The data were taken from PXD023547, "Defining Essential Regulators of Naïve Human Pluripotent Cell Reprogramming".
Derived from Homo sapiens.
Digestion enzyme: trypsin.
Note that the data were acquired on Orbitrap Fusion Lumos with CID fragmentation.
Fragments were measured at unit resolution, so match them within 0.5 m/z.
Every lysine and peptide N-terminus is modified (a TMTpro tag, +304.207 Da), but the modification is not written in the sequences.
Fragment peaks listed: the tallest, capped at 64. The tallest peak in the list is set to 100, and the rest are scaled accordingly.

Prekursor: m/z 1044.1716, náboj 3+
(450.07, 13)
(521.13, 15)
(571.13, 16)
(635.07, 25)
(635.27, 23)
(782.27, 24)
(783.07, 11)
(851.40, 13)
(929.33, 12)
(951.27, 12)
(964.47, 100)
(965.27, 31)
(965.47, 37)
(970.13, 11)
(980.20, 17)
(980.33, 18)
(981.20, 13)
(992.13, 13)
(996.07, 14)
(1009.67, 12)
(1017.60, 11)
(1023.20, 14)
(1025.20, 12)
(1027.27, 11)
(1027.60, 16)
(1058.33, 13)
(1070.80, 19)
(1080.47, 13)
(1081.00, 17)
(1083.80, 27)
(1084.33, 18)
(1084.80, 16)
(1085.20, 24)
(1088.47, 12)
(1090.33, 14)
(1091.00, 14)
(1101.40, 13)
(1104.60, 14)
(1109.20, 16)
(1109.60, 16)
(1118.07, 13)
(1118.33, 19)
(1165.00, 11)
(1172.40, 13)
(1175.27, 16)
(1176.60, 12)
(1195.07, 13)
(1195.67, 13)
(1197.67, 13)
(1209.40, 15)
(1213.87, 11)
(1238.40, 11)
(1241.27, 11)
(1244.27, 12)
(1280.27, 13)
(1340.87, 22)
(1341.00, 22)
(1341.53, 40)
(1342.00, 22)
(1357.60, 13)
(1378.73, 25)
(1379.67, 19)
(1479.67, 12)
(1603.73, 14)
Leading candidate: LYVGNIPFGITEEAM[+15.9949]MDFFNAQM[+15.9949]R (weak, 50%); LYVGNIPFGITEEAMM[+15.9949]DFFNAQM[+15.9949]R (weak, 50%)
Source protein: Splicing factor U2AF 65 kDa subunit (U2AF2, P26368); Protein positions: 151-174; Species: Homo sapiens; Precursor neutral mass: 3129.493 Da
Ion assignments (first sequence): b6 at 964.47; b21²⁺ at 1341.53; b6+i at 965.27; y18²⁺ at 1083.80; y5 at 635.07; b10 at 1378.73; y6 at 782.27; b10+i at 1379.67; b18²⁺ or y9 at 1175.27; y4 at 521.13; b17²⁺ at 1101.40; y20²⁺ at 1197.67; b5 at 851.40; y3 at 450.07; b11 at 1479.67; y7 at 929.33; y6+i at 783.07